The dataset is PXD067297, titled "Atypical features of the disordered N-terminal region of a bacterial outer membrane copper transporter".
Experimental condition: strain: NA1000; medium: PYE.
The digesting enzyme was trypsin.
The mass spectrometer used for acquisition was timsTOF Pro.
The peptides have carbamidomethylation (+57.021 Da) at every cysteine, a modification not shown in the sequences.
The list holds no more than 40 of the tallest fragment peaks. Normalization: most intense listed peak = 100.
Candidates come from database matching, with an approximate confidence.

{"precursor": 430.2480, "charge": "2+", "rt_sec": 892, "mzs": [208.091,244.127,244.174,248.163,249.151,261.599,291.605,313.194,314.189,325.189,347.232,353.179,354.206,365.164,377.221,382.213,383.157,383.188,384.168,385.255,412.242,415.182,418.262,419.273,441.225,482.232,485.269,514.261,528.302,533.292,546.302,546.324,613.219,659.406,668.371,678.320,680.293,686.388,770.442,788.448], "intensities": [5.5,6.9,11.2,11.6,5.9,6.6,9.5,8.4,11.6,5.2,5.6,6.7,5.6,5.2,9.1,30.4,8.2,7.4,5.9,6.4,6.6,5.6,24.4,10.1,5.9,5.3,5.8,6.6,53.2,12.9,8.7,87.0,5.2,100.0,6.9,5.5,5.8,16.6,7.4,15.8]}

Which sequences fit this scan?
AEIQAVTK
Confidence in the match: 0.99

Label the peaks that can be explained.
248.163 = y2 | 347.232 = y3 | 418.262 = y4 | 546.324 = y5 | 659.406 = y6 | 788.448 = y7 | 770.442 = y7-H2O

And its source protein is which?
YdcF-like family protein (CCNA_02301, A0A0H3C9H1), residues 78 to 85.